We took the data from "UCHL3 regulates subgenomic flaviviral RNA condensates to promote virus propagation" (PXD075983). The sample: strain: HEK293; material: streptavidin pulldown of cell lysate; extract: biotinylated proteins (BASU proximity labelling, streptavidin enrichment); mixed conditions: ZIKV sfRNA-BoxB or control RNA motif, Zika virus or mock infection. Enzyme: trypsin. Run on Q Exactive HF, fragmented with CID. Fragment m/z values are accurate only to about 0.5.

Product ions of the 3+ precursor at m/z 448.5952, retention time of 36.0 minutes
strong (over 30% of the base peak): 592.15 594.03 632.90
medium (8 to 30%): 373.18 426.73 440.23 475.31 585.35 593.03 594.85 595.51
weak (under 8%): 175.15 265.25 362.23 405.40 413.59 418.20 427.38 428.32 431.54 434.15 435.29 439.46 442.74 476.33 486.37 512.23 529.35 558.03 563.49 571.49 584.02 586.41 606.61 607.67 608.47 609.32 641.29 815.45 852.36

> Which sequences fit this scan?
(+304.21)-GIPNERPTR, probability 98%

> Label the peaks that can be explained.
* 175.15 = y1
* 265.25 = y4++
* 362.23 = b1
* 373.18 = y3
* 475.31 = b2
* 476.33 = b2 13C
* 486.37 = b6++
* 529.35 = y4
* 585.35 = b8++
* 815.45 = b5